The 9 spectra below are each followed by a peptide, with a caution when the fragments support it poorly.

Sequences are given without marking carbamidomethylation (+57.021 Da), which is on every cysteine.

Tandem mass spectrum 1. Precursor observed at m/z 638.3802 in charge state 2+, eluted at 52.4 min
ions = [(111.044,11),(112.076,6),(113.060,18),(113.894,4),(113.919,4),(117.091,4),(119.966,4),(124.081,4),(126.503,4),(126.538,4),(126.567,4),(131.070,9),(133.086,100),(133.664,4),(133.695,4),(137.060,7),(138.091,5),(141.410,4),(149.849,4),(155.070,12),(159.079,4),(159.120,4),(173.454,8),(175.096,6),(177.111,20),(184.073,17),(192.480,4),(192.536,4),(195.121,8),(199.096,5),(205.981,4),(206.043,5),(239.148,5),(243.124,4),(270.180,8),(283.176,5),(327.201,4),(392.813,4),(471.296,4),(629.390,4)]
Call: no confident match
Neutral mass: 1274.746 Da

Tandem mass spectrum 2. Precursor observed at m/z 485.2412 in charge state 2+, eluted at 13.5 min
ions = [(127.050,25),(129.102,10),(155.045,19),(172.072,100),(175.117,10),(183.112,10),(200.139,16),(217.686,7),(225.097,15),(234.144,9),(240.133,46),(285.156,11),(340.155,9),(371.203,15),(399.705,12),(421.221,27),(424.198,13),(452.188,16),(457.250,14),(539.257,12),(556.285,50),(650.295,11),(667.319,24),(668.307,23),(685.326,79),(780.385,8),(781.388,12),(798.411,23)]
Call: GNIEANHSK
Confidence in the match: 90%
Precursor mass error: +0.3 ppm
Neutral mass: 968.468 Da
Order taken from the database: G1-N2, A5-N6, S8-K9
Peak labels:
129.102 y1-H2O
155.045 b2-NH3
172.072 b2
225.097 int. HS
234.144 y2
285.156 b3
371.203 y3
399.705 y7++
452.188 int. EANH
539.257 y5-NH3
556.285 y5
667.319 y6-H2O
685.326 y6
781.388 y7-NH3
798.411 y7

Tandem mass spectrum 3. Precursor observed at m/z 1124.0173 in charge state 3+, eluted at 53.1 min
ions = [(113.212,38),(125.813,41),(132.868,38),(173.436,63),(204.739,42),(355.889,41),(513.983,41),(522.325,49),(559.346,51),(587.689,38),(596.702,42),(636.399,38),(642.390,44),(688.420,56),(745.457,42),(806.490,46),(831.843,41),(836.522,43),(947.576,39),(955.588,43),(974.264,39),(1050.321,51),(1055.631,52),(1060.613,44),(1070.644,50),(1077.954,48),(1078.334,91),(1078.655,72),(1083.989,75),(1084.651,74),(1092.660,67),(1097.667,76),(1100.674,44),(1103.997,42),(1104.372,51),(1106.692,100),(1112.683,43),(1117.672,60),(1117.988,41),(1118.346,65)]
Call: not identified
Neutral mass: 3369.030 Da

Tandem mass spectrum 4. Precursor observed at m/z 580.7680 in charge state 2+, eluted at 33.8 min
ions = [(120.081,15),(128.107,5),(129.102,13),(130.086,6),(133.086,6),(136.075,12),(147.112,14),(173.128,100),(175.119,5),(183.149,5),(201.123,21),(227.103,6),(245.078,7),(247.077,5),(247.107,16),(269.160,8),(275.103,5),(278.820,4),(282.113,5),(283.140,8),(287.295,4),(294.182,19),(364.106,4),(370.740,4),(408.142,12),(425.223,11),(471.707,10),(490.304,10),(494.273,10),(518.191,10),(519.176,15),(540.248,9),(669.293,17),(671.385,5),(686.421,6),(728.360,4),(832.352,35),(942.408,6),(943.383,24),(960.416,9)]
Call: SLQYEDMFK
Confidence in the match: 99%
Precursor mass error: -0.4 ppm
Neutral mass: 1159.521 Da
Order taken from the database: S1-L2
Peak labels:
120.081 imm F
129.102 y1-H2O
130.086 y1-NH3
136.075 imm Y
147.112 y1
173.128 a2
201.123 b2
245.078 int. ED
247.077 int. DM
294.182 y2
408.142 int. YED
425.223 y3
471.707 y7-H2O++
540.248 y4
669.293 y5
832.352 y6
942.408 y7-H2O
943.383 y7-NH3
960.416 y7

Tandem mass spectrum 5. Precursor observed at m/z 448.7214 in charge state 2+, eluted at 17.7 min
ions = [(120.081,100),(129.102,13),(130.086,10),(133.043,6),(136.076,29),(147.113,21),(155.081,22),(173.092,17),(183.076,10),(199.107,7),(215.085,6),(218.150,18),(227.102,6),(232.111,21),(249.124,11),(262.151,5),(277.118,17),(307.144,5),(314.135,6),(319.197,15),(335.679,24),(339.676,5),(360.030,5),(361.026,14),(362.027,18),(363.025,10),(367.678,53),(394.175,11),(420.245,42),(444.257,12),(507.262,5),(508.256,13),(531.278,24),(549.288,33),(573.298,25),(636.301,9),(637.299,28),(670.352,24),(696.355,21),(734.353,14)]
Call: EAFETTAK
Confidence in the match: 99%
Precursor mass error: -0.5 ppm
Neutral mass: 895.428 Da
Order taken from the database: E1-A2
Peak labels:
120.081 imm F
129.102 y1-H2O
130.086 y1-NH3
147.113 y1
173.092 a2
183.076 b2-H2O
218.150 y2
249.124 int. FE-CO
277.118 int. FE
319.197 y3
339.676 y6-H2O++
420.245 y4
531.278 y5-H2O
549.288 y5
696.355 y6

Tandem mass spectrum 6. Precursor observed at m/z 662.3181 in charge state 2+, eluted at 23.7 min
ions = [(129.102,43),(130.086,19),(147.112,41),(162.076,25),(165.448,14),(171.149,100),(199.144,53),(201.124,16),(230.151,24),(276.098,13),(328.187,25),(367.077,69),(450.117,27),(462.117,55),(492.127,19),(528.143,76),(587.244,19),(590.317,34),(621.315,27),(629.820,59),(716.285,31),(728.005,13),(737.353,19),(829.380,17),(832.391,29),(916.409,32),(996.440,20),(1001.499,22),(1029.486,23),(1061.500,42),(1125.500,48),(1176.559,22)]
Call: VVEMQM[Oxidation]TDQVK
Confidence in the match: 70%
Close rivals: VVEM[Oxidation]QMTDQVK (prob. 15%)
The fragments leave the site open.
Neutral mass: 1322.622 Da
Peak labels for the first candidate:
129.102 y1-H2O
130.086 y1-NH3
147.112 y1
171.149 a2
199.144 b2
328.187 b3
590.317 y5
737.353 y6
996.440 y8
1061.500 y9-CH4SO
1125.500 y9

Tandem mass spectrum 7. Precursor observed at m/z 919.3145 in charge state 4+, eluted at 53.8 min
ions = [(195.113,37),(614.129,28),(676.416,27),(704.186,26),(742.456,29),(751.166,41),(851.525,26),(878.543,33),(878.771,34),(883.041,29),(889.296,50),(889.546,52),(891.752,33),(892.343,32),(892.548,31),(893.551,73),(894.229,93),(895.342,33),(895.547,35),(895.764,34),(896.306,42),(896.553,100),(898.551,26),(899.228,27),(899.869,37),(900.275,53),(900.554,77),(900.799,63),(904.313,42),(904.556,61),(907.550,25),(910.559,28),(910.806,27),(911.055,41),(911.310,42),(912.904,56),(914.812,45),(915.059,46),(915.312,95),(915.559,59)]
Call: not identified
Neutral mass: 3673.229 Da

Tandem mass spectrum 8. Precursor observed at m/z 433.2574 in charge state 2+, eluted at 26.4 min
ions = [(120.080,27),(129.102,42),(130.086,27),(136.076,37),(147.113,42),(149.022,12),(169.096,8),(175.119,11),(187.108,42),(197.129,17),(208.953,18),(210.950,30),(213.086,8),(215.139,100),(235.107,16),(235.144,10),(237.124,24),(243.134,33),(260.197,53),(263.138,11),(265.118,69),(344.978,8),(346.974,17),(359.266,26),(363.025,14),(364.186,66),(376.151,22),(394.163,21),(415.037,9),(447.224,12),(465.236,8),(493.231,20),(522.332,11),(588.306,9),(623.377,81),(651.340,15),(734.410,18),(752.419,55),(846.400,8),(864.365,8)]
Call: LETYVIK
Confidence in the match: 90%
Precursor mass error: +5.3 ppm
Neutral mass: 864.500 Da
Order taken from the database: none
Peak labels:
129.102 y1-H2O
130.086 y1-NH3
136.076 imm Y
147.113 y1
215.139 a2
235.144 int. YV-CO
237.124 int. TY-CO
243.134 b2
260.197 y2
263.138 int. YV
265.118 int. TY
359.266 y3
364.186 int. TYV
376.151 int. ETY-H2O
394.163 int. ETY
493.231 int. ETYV
522.332 y4
588.306 b5-H2O
623.377 y5
734.410 y6-H2O
752.419 y6

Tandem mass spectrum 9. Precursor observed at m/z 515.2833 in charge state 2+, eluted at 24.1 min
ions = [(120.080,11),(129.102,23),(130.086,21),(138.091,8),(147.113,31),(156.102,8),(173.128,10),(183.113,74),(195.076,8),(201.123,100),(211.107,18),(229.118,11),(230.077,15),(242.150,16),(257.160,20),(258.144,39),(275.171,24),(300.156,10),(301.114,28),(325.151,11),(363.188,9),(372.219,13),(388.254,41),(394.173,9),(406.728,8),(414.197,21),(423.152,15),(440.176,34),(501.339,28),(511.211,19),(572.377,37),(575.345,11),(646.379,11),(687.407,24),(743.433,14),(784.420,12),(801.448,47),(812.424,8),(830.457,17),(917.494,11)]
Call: EVNDALLQK
Confidence in the match: 99%
Precursor mass error: +1.8 ppm
Neutral mass: 1028.552 Da
Order taken from the database: E1-V2
Peak labels:
129.102 y1-H2O
130.086 y1-NH3
147.113 y1
201.123 a2
211.107 b2-H2O
229.118 b2
230.077 int. ND
242.150 int. LQ
257.160 y2-H2O
258.144 y2-NH3
275.171 y2
300.156 int. DAL
301.114 int. NDA
325.151 b3-H2O
388.254 y3
414.197 int. NDAL
440.176 b4-H2O
501.339 y4
511.211 b5-H2O
572.377 y5
687.407 y6
784.420 y7-NH3
801.448 y7

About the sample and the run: The enzyme used for digestion was trypsin. MS instrument: Q Exactive HF | fragmentation: HCD.